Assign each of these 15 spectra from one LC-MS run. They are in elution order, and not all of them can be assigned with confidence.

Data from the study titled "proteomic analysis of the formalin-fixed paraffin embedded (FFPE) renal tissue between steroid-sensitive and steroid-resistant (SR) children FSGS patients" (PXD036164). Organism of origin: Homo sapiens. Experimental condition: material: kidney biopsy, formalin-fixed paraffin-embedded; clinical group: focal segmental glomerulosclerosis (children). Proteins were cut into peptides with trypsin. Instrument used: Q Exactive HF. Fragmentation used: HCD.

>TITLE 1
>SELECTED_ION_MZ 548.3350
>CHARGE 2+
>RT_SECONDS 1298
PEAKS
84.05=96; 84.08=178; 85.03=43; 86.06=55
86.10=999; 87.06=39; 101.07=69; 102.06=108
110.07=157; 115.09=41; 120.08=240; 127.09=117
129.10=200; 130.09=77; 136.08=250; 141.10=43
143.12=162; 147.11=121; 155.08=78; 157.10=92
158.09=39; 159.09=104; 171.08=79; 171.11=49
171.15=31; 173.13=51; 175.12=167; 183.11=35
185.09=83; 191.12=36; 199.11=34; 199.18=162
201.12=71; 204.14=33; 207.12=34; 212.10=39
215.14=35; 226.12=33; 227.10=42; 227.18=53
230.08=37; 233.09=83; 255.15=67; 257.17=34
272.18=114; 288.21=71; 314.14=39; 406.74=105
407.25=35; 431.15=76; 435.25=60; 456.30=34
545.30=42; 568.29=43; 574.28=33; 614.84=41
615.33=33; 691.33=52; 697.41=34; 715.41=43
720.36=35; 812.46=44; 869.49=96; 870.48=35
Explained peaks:
  84.08 imm(K-NH3)
  86.10 imm(L/I)
  87.06 imm(N)
  129.10 y1-H2O
  130.09 y1-NH3
  147.11 y1
  199.18 a2
  204.14 y2
  212.10 internal-GPG
  227.18 b2
  406.74 y8 2+
  435.25 y9 2+
  545.30 y5
  715.41 y7
  812.46 y8
  869.49 y9
Best match: ILGPGLNK[Formyl]AGK
Est. probability: 0.70
Close rivals: none
Observed mass: 1094.655 Da

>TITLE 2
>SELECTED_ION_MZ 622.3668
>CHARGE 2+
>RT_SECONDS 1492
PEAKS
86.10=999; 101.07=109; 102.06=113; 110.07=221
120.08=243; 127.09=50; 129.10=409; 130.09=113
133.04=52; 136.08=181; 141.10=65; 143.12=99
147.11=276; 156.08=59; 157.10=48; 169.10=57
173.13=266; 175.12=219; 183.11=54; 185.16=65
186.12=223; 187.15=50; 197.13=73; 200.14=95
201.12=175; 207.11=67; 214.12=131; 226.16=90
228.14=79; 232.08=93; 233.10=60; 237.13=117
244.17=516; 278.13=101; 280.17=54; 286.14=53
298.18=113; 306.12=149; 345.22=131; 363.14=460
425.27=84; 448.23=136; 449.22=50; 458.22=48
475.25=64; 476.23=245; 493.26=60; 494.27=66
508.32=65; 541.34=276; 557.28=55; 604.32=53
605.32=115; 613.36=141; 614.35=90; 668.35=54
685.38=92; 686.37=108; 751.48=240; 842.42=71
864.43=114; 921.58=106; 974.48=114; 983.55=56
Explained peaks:
  86.10 imm(L/I)
  101.07 a1
  110.07 imm(H)
  129.10 y1-H2O
  130.09 y1-NH3
  147.11 y1
  173.13 internal-VT-CO
  183.11 internal-VT-H2O
  197.13 internal-PV
  201.12 internal-VT
  244.17 y2
  280.17 internal-PVT-H2O
  298.18 internal-PVT
  306.12 b2-NH3
  345.22 y3
  363.14 b3-NH3
  475.25 b4-H2O
  476.23 b4-NH3
  493.26 b4
  541.34 y5
  613.36 precursor-H2O 2+
  685.38 b6-H2O
  686.37 b6-NH3
  751.48 y7
  921.58 y9
  983.55 b9-NH3
Best match: QH[Carbamidomethyl]GIPIPVTPK
Est. probability: 0.70
Close rivals: none
Observed mass: 1242.719 Da

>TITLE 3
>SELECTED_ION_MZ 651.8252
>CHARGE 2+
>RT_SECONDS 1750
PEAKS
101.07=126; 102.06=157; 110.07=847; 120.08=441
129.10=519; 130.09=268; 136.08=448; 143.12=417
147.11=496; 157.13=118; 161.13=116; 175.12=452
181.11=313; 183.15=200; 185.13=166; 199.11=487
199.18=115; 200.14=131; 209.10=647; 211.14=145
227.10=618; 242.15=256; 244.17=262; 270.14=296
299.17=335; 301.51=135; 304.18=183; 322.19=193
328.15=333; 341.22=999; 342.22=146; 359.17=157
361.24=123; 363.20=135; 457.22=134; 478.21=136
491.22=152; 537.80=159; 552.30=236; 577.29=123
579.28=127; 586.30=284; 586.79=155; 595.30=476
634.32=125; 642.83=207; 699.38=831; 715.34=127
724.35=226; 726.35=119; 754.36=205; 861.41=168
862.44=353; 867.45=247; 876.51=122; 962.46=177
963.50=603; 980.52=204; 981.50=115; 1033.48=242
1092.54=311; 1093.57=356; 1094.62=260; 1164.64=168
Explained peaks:
  102.06 imm(E)
  110.07 imm(H)
  120.08 imm(F)
  129.10 y1-H2O
  130.09 y1-NH3
  147.11 y1
  242.15 a3
  270.14 b3
  457.22 internal-ATHF
  478.21 y4
  577.29 y5
  579.28 b6
  724.35 y6
  726.35 b7
  861.41 y7
  962.46 y8
  1033.48 y9
Best match: [Formyl]-AGIATHFVDSEK
Est. probability: 0.45
Close rivals: none
Observed mass: 1301.636 Da

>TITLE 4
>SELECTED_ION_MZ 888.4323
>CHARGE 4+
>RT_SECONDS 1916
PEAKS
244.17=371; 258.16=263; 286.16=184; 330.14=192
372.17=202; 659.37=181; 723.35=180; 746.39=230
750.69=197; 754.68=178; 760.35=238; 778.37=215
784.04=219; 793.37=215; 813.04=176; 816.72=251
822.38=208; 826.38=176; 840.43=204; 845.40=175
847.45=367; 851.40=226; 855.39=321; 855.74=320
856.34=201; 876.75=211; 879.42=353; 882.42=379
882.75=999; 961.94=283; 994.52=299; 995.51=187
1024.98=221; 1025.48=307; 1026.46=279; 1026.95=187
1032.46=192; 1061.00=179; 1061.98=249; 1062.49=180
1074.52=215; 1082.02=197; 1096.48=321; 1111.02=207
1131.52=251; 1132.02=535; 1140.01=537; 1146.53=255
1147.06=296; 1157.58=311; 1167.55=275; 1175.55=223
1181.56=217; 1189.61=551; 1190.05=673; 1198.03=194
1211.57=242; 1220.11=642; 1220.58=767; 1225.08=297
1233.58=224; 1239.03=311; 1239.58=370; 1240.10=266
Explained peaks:
  244.17 y2
  659.37 y7
  746.39 y8
  845.40 b15-H2O 2+
  847.45 y9
  961.94 b17 2+
  994.52 y10
  1026.46 b18 2+
  1061.98 b19 2+
  1096.48 b20-H2O 2+
  1132.02 b21-H2O 2+
  1146.53 y32 3+
  1157.58 y11
Best match: LLNEASTTH[Carbamidomethyl]HC[Carbamidomethyl]VETGSQEASAIYFTSGTSGLPK
Est. probability: 0.15
Close rivals: LLNEASTTHH[Carbamidomethyl]C[Carbamidomethyl]VETGSQEASAIYFTSGTSGLPK 0.15
Positional isomers that this scan does not fully resolve.
Observed mass: 3549.700 Da

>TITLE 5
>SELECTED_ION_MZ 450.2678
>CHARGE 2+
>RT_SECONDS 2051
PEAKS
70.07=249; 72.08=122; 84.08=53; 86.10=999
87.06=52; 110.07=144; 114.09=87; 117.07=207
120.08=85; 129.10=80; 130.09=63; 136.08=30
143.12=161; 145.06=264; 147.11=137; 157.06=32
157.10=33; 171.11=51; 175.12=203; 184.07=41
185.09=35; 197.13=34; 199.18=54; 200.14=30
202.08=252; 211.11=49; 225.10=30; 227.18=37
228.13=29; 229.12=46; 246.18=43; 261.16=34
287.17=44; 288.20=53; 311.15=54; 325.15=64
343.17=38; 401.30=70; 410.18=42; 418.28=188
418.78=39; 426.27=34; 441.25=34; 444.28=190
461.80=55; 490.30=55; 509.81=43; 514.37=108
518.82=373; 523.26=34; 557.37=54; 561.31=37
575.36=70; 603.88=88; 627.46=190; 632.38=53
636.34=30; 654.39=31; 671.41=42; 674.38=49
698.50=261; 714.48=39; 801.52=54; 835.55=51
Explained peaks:
  70.07 imm(P)
  72.08 imm(V)
  84.08 imm(K-NH3)
  86.10 imm(L/I)
  87.06 imm(N)
  114.09 a1
  129.10 y1-H2O
  130.09 y1-NH3
  147.11 y1
  211.11 b2-H2O
  229.12 b2
  246.18 y2
  325.15 b3-H2O
  343.17 b3
  426.27 y4-H2O
  441.25 precursor-H2O 2+
  444.28 y4
  557.37 y5
  636.34 b6-H2O
  654.39 y6-NH3
  671.41 y6
Best match: [Formyl]-ISNLPTVK
Est. probability: 0.85
Close rivals: none
Modified residues: formylation on the N-terminus | Calculated mass: 898.5124 Da | Error: +9.6 ppm | Backbone bonds with an ion: 5 of 7 | Observed mass: 898.521 Da

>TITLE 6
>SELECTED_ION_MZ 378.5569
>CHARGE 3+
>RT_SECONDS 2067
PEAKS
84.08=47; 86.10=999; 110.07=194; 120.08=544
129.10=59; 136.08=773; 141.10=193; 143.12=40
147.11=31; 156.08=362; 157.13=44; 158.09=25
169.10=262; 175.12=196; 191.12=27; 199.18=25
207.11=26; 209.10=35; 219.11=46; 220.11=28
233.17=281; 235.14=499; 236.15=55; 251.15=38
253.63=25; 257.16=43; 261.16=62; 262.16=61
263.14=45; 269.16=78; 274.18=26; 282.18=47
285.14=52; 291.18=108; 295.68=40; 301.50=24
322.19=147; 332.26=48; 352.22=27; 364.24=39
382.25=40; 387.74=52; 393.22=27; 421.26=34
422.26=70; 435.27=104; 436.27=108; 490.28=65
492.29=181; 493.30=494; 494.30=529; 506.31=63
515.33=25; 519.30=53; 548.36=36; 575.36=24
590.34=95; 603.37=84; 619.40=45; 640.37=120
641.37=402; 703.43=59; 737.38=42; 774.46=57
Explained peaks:
  86.10 imm(L/I)
  110.07 imm(H)
  136.08 imm(Y)
  141.10 internal-PA-CO
  156.08 y1
  169.10 internal-PA
  235.14 a2
  251.15 y2-H2O
  263.14 b2
  269.16 y2
  282.18 internal-PAI
  291.18 y8 3+
  295.68 y5 2+
  322.19 internal-IAH
  352.22 y6 2+
  364.24 y3-H2O
  382.25 y3
  387.74 y7 2+
  435.27 internal-IAHL
  436.27 y8 2+
  519.30 y4
  590.34 y5
  703.43 y6
  774.46 y7
Best match: YVPAIAHLIH
Est. probability: 0.98
Close rivals: none
Modified residues: none | Calculated mass: 1132.6393 Da | Error: +8.4 ppm | Backbone bonds with an ion: 8 of 9 | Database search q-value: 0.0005 | Observed mass: 1132.649 Da

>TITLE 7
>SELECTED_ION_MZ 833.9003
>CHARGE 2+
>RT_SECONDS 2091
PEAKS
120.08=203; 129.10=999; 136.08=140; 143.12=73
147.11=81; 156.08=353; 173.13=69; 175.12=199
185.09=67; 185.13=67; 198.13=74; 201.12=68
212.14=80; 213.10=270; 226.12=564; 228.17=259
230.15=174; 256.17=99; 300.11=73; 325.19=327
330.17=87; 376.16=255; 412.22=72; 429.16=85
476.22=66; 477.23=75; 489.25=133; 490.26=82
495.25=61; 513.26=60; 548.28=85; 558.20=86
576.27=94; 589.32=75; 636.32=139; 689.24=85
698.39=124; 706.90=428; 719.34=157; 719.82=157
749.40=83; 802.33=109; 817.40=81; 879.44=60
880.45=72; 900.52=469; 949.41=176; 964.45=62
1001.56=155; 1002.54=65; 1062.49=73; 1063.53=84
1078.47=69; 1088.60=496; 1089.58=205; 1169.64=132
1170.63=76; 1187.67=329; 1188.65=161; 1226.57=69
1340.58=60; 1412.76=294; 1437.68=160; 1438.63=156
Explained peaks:
  120.08 imm(F)
  136.08 imm(Y)
  156.08 y1
  212.14 b2-H2O
  213.10 y2
  230.15 b2
  376.16 y3
  429.16 internal-PSDE
  489.25 y4
  558.20 internal-PSDEE
  636.32 y5
  719.34 b12-NH3 2+
  749.40 y6
  880.45 y7
  1340.58 y11
  1437.68 b12-NH3
Best match: TKPSDEEMLFIYGH
Est. probability: 0.98
Close rivals: none
Modified residues: none | Calculated mass: 1665.7709 Da | Error: +9.1 ppm | Backbone bonds with an ion: 9 of 13 | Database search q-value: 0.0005 | Observed mass: 1665.786 Da

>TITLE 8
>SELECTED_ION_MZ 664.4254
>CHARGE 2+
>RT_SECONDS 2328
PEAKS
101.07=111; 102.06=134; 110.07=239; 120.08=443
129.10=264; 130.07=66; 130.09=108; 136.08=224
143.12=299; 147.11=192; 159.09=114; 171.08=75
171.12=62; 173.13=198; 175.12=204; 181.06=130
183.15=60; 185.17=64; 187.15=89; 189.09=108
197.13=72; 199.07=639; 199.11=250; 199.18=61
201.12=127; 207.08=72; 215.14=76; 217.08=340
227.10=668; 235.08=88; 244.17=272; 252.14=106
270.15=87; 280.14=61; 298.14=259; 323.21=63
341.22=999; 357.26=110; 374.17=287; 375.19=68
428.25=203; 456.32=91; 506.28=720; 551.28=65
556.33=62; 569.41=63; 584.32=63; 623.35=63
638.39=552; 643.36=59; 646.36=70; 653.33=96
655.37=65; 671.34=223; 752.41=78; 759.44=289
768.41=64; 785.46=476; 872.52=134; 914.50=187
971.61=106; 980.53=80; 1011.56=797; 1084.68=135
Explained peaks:
  175.12 y1
  244.17 b2
  357.26 b3
  428.25 y8-NH3 2+
  456.32 b4
  569.41 b5
  759.44 y7
  872.52 y8
  971.61 y9
  1084.68 y10
Best match: TK[Methyl]LVLPSLISSR
Est. probability: 0.40
Close rivals: none
Observed mass: 1326.836 Da

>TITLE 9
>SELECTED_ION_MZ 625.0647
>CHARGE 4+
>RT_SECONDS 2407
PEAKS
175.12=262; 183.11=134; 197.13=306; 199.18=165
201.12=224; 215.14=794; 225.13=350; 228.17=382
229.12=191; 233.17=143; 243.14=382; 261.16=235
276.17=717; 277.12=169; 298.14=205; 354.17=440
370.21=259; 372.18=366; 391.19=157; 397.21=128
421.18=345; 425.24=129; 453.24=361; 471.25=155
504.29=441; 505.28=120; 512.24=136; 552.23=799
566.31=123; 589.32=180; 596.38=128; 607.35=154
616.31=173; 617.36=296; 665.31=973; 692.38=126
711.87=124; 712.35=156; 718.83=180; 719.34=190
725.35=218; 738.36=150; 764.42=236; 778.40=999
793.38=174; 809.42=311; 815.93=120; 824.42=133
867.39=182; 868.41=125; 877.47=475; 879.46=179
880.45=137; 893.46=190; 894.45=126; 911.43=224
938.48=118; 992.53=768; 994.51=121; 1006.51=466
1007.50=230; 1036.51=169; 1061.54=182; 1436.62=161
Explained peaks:
  175.12 y1
  276.17 y2
  372.18 b4
  391.19 y3
  617.36 y5
  665.31 b18 3+
  718.83 b13 2+
  719.34 b7-NH3
  764.42 y6
  867.39 b16 2+
  893.46 y7
  1061.54 y9
  1436.62 b13
Best match: VSGQGLH[Carbamidomethyl]EGHTFEPAEFIIDTR
Est. probability: 0.15
Close rivals: VSGQGLHEGH[Carbamidomethyl]TFEPAEFIIDTR 0.10; [Carbamidomethyl]-VSGQGLHEGHTFEPAEFIIDTR 0.05
Positional isomers that this scan does not fully resolve.
Observed mass: 2496.230 Da

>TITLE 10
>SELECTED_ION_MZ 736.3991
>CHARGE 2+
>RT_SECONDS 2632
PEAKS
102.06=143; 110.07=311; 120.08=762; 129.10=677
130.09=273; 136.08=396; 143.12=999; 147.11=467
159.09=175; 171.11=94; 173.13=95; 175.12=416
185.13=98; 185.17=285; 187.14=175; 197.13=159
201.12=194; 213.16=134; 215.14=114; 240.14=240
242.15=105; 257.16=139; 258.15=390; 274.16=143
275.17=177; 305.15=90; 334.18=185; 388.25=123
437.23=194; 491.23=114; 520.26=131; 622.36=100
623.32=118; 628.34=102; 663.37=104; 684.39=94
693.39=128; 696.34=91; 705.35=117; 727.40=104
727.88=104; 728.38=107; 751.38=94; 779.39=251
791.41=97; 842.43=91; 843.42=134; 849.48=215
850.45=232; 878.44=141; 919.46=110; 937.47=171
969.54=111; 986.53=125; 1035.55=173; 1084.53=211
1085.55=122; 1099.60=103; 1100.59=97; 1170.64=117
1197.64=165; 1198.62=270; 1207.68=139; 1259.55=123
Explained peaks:
  120.08 imm(F)
  129.10 y1-H2O
  130.09 y1-NH3
  136.08 imm(Y)
  147.11 y1
  159.09 imm(W)
  257.16 y2-H2O
  258.15 y2-NH3
  274.16 b2
  275.17 y2
  388.25 y3
  437.23 b3
  622.36 y5
  693.39 y6
  727.40 precursor-H2O 2+
  727.88 precursor-NH3 2+
  728.38 precursor-NH3 2+ isotope
  779.39 b6
  849.48 y8
  919.46 b8-H2O
  937.47 b8
  1035.55 y9
  1084.53 b9
  1198.62 y10
Best match: MK[Methyl]YWGVASFLQK
Est. probability: 0.90
Close rivals: none
Modified residues: methylation on K2 | Calculated mass: 1470.7693 Da | Error: +9.7 ppm | Backbone bonds with an ion: 9 of 11 | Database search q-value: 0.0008 | Observed mass: 1470.784 Da

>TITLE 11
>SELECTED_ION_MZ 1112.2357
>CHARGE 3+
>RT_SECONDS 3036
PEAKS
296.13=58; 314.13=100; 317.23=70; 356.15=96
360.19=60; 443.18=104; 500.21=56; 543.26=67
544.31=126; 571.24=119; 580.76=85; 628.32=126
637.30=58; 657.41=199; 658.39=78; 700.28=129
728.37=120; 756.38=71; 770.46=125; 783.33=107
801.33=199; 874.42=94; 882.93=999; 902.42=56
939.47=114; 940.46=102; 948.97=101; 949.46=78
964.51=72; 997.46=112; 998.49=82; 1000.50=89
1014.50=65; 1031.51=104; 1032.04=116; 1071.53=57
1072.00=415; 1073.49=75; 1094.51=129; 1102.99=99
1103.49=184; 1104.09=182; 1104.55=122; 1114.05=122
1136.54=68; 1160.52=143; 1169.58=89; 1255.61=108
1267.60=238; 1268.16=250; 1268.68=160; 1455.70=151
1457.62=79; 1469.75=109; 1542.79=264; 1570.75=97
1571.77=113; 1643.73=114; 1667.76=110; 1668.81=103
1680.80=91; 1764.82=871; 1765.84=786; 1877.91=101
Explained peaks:
  296.13 b3-H2O
  314.13 b3
  317.23 y2
  356.15 internal-PEE
  360.19 internal-PVY
  443.18 b4
  500.21 b5
  571.24 b6
  700.28 b7
  728.37 y13 2+
  783.33 b8-H2O
  801.33 b8
  874.42 y16-NH3 2+
  882.93 y16 2+
  939.47 y17 2+
  964.51 y8
  997.46 b10
  1160.52 b11
  1255.61 b12-H2O
  1570.75 y14
  1571.77 b30-H2O 2+
Best match: SPEEGAETPVYLALLPPDAEGPHGQFVSEK[Methyl]R
Est. probability: 0.35
Close rivals: none
Observed mass: 3333.685 Da

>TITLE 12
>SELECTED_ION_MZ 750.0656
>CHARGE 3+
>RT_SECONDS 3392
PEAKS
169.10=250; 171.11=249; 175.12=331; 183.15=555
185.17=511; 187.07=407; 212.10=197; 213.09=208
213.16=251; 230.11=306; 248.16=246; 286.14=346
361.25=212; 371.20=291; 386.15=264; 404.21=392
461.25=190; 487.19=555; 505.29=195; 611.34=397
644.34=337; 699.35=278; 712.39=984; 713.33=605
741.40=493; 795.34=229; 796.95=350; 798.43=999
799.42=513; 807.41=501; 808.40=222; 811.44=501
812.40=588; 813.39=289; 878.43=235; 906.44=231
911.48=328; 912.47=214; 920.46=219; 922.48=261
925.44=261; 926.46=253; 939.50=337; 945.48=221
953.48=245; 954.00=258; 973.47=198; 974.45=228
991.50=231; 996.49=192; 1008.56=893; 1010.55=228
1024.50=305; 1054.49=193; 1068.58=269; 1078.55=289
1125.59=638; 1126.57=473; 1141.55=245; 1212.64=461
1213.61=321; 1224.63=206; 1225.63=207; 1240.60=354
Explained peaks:
  248.16 y2
  286.14 internal-VGE
  361.25 y3
  461.25 y8-H2O 2+
  611.34 y5
  699.35 b6
  712.39 y6
  811.44 y7
  922.48 y8-NH3
  925.44 b8
  939.50 y8
  1024.50 b9
  1125.59 y10
  1224.63 y11
  1225.63 y11 isotope
Best match: [Carbamyl]-LVPNMTPEVVGEQVTSYLTK
Est. probability: 0.35
Close rivals: none
Observed mass: 2247.175 Da

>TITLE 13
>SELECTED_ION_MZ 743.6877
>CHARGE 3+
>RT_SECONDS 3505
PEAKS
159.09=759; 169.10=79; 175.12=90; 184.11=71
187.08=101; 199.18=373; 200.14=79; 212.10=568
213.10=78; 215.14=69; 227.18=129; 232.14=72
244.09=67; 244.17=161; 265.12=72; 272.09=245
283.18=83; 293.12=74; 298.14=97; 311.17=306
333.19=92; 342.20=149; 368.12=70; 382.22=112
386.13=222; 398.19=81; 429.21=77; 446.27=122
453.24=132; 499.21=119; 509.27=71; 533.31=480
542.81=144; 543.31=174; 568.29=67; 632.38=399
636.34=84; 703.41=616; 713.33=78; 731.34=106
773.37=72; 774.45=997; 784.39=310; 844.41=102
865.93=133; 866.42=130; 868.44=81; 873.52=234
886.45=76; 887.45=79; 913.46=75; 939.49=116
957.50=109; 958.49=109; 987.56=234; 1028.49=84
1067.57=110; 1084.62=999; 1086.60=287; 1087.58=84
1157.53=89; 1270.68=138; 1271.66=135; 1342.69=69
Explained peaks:
  244.09 a3
  244.17 y2
  272.09 b3
  368.12 b4-H2O
  386.13 b4
  499.21 b5
  784.39 y13 2+
  913.46 y7
  1028.49 y8
  1157.53 y9
Best match: [Formyl]-GGENIYPAELEDFFHTHPK
Est. probability: 0.30
Close rivals: none
Observed mass: 2228.041 Da

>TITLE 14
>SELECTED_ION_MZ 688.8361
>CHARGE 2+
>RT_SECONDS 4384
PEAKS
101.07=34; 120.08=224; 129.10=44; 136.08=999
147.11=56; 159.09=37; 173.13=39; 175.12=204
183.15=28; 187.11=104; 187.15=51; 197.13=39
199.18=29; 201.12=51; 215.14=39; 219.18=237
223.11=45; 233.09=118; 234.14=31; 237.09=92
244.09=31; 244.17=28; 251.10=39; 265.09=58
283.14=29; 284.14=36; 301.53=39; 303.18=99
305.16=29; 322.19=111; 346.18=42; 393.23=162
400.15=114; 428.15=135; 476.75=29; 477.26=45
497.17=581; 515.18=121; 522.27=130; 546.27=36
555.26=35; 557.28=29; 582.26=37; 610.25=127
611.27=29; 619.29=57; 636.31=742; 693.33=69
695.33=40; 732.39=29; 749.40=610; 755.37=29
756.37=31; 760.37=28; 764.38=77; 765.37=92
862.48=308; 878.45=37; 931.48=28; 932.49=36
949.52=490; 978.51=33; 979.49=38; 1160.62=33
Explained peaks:
  120.08 imm(F)
  136.08 imm(Y)
  173.13 internal-SL-CO
  175.12 y1
  201.12 internal-SL
  223.11 internal-YS-CO
  233.09 internal-YS-H2O
  237.09 a2
  244.09 internal-NE
  251.10 internal-YS
  265.09 b2
  305.16 y2-NH3
  322.19 y2
  393.23 y3
  400.15 a3
  428.15 b3
  497.17 b4-H2O
  522.27 y4
  610.25 b5-H2O
  636.31 y5
  749.40 y6
  862.48 y7
  932.49 y8-NH3
  949.52 y8
Best match: C[Trioxidation]LYSLINEAFR
Est. probability: 0.85
Close rivals: none
Modified residues: trioxidation on C1 | Calculated mass: 1375.6442 Da | Error: +9.8 ppm | Backbone bonds with an ion: 9 of 10 | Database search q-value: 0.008 | Observed mass: 1375.658 Da

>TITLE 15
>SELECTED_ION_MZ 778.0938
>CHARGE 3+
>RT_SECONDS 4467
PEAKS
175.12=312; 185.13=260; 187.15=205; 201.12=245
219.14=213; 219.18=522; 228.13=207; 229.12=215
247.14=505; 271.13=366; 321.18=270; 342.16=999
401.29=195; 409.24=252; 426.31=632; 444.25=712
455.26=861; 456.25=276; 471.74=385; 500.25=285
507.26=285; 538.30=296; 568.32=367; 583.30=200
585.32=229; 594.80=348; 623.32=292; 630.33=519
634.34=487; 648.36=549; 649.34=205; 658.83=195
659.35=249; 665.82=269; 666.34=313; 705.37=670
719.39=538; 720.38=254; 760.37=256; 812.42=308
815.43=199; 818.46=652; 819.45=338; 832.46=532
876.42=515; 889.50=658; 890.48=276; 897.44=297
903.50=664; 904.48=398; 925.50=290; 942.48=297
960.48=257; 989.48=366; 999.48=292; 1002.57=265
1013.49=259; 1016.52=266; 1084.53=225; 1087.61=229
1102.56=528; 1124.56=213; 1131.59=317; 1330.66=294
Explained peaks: no assignments
Best match: no reliable match
Observed mass: 2331.260 Da